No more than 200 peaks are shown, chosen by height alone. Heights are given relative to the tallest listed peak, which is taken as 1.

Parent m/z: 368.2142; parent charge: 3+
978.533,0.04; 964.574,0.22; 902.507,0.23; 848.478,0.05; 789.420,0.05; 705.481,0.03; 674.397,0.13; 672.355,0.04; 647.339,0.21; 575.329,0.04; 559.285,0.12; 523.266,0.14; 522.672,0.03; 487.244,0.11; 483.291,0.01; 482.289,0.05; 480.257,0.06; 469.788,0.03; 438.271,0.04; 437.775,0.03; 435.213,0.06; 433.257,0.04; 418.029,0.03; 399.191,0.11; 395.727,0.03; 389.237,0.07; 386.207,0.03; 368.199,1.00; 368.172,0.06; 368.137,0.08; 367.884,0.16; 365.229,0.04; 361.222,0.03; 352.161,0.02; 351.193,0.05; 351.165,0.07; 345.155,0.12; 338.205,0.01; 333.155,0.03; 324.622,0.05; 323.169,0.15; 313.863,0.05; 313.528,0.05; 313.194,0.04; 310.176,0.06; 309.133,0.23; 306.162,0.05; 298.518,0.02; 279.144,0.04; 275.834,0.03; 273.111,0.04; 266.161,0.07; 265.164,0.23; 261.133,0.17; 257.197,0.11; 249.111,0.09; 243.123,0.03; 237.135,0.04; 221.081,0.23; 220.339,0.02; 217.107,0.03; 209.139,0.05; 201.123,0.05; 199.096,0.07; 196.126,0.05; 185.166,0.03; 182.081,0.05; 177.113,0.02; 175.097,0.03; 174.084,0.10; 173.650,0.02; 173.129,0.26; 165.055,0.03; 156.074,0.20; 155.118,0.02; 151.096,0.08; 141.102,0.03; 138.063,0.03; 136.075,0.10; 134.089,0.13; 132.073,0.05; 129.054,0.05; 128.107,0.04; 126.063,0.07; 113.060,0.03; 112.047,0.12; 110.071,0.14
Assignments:
  182.081 y1 +Y
  310.176 y2 +K
  438.271 y3 +K
  575.329 y4 +H
  674.397 y5 +V
  789.420 y6 +D
  902.507 y7 +L
  201.123 b2 +TV
  386.207 y6-18^2
  173.129 a2
  352.161 internal-DVH
  365.229 internal-VHK
  480.257 internal-DVHK
  110.071 immonium H
  136.075 immonium Y
Shortlist:
- TVLDVHKKY | high
Calculated monoisotopic mass: 1101.6182 Da | Matched intensity: 18% | Bond coverage: 7 of 8 | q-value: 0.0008 | Protein: Cullin-1 (CUL1, Q13616) | Precursor neutral mass: 1101.621 Da

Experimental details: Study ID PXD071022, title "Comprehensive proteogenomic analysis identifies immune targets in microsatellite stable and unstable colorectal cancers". The sample material stems from Homo sapiens. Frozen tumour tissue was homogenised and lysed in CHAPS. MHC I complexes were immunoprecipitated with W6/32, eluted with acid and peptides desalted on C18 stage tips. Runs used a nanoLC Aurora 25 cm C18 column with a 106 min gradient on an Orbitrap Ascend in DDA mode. Sample conditions: material: primary tumor tissue (colon); clinical group: mucinous adenocarcinoma; extract: HLA class I peptides (W6/32 immunoprecipitation). Note that the peptides were measured with no protease digestion. Tandem mass spectra were obtained on Orbitrap Ascend.